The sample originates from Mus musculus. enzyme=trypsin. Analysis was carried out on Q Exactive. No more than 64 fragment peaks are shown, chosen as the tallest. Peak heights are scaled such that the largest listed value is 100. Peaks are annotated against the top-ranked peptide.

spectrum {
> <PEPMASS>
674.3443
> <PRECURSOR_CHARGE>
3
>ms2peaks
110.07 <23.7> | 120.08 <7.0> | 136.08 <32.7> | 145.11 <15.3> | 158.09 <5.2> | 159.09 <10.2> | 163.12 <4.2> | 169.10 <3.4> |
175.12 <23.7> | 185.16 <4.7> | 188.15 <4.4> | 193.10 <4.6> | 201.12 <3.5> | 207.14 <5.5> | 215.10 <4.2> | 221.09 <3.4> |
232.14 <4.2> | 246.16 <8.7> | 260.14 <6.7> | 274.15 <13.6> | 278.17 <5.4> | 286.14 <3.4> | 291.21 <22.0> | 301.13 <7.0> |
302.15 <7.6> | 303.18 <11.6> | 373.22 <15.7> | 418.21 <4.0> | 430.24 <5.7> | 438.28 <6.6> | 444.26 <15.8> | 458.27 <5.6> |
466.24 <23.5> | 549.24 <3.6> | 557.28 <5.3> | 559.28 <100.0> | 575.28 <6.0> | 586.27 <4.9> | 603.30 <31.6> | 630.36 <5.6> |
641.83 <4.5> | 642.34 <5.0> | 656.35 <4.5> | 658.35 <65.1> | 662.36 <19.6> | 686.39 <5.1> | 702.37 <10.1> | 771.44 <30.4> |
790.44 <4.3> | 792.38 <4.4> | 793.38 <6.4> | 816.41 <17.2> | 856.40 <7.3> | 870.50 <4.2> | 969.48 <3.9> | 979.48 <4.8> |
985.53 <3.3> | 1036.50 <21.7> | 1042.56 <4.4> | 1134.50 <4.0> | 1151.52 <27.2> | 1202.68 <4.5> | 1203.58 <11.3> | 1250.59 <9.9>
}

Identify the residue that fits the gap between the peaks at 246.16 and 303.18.
The residue matching the gap of 57.02 is glycine (G), residue mass 57.02.

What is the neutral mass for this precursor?
It comes to 2020.011 Da, via (m/z − 1.00728) × 3.

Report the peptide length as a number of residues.
Residues: 17.

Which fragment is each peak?
175.12: y1, 246.16: y2, 303.18: y3, 466.24: y4, 603.30: y5, 302.15: y5^2, 702.37: y6, 816.41: y7, 979.48: y8, 1036.50: y9, 1151.52: y10, 1250.59: y11, 274.15: b1, 373.22: b2, 444.26: b3, 559.28: b4, 658.35: b5, 771.44: b6, 870.50: b7, 985.53: b8, 1042.56: b9, 158.09: y1-NH3, 586.27: y5-NH3, 1134.50: y10-NH3, 630.36: a5, 193.10: int. GY-CO, 215.10: int. DV, 221.09: int. GY, 286.14: int. VAD, 301.13: int. HY, 110.07: immonium H, 136.08: immonium Y, 145.11: cleaved tag

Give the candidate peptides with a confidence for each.
(itraq4)-EVADVLVDGYNVHYGAR
Probability correct: 99%

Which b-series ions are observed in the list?
b1, b2, b3, b4, b5, b6, b7, b8 and b9.